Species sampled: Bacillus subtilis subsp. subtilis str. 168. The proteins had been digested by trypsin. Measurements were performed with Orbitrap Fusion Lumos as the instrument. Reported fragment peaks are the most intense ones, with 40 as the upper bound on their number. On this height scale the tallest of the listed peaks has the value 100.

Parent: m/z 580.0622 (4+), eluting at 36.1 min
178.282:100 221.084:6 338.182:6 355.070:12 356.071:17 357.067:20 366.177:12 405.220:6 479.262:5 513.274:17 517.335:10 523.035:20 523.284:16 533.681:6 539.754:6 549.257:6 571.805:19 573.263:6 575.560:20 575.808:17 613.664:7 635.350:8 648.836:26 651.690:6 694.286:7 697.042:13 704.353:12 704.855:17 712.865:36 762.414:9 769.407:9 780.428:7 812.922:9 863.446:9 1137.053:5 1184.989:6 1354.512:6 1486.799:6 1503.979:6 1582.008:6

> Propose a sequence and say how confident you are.
1) LDHILTSLQENDRQHAVSLK: high, 99%

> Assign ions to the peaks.
517.335	y5
648.836	y11++
712.865	y12++ +Q
769.407	y13++ +L
513.274	y13+++
812.922	y14++ +S
863.446	y15++ +T
613.664	y16+++ +L
697.042	y18+++ +HI
523.035	y18++++
366.177	b3 +LDH
479.262	b4 +I
780.428	b7 +LTS
575.808	b10++ +LQE
704.353	y12-NH3++
762.414	b7-H2O
338.182	a3
575.560	precursor-H2O++++
523.284	y18++++ M+1
704.855	y12-NH3++ M+1